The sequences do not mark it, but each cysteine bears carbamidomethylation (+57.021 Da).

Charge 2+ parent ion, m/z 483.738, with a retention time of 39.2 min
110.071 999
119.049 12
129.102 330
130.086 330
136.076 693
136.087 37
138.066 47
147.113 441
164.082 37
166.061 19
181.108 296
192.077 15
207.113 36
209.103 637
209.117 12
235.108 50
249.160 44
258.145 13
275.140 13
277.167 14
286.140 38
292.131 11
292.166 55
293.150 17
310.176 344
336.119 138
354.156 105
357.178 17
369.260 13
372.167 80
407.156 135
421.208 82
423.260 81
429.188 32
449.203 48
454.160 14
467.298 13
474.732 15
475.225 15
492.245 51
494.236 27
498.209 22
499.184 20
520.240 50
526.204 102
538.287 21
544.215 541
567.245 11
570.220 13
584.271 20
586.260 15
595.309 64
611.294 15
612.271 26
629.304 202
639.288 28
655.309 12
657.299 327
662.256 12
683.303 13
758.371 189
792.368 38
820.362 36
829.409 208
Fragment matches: 147.11 y1 | 310.18 y2 | 423.26 y3 | 538.29 y4 | 595.31 y5 | 758.37 y6 | 829.41 y7 | 209.10 b2 | 372.17 b3 | 429.19 b4 | 544.22 b5 | 657.30 b6 | 820.36 b7 | 129.10 y1-H2O | 130.09 y1-NH3 | 292.17 y2-H2O | 293.15 y2-NH3 | 354.16 b3-H2O | 526.20 b5-H2O | 639.29 b6-H2O | 181.11 a2 | 629.30 a6 | 792.37 a7 | 474.73 prec-H2O^2 | 475.23 prec-NH3^2 | 207.11 int. AY-CO | 235.11 int. AY | 286.14 int. GDI | 292.13 int. AYG | 336.12 int. YGD | 407.16 int. AYGD | 449.20 int. YGDI | 110.07 imm(H) | 136.08 imm(Y)
Peptide matches:
* HAYGDIYK (99%)
Calculated mass: 965.4607 Da; Neutral mass: 965.461 Da

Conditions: Digestion of the proteins employed trypsin. Instrument: Orbitrap Exploris 480, HCD.